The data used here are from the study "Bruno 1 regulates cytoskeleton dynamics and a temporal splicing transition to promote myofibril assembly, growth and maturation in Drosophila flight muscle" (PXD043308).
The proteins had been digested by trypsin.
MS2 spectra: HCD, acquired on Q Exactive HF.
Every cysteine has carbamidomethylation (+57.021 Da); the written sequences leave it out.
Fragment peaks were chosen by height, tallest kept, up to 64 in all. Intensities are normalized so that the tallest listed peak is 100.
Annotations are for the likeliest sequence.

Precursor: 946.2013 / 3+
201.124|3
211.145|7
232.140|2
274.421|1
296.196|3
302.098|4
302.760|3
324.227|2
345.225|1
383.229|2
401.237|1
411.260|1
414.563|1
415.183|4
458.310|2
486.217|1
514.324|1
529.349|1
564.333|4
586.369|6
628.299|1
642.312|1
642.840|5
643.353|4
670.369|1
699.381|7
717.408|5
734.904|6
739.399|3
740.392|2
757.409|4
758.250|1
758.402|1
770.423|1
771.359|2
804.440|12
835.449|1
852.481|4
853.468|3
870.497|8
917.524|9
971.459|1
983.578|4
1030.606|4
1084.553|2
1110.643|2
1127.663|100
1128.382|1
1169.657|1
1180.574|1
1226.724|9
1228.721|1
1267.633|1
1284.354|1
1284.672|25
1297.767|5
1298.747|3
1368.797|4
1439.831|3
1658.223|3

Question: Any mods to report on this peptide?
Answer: No modification to report.

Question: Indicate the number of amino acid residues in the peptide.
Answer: It contains 28 residues.

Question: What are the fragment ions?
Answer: {"y2 +GR": 232.140, "y3 +L": 345.225, "y4 +L": 458.310, "y5 +A": 529.349, "y6 +G": 586.369, "y7 +M": 717.408, "y8 +S": 804.440, "y9 +I": 917.524, "y10 +L": 1030.606, "y11 +P": 1127.663, "y11 2+": 564.333, "y12 +V": 1226.724, "y13 +A": 1297.767, "y14 +A": 1368.797, "y15 +A": 1439.831, "b2 +IS": 201.124, "b4 +LS": 401.237, "b5 +L": 514.324, "b7 +EN": 757.409, "b8 +I": 870.497, "b9 +I": 983.578, "b12 +DAD": 1284.672, "y11-NH3": 1110.643, "b3-H2O": 296.196, "b4-H2O": 383.229, "b7-H2O": 739.399, "b7-NH3": 740.392, "b8-H2O": 852.481, "b8-NH3": 853.468, "b12-NH3": 1267.633, "internal-PL": 211.145, "internal-DAD": 302.098, "internal-PLI": 324.227, "internal-PLIS": 411.260, "internal-IDAD": 415.183}

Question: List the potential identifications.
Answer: ISLSLENIIDADIAAAVPLISMGALLGR, probability 99%

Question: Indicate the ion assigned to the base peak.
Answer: It is y11 at m/z 1127.663: the last 11 residues (PLISMGALLGR), charge 1+.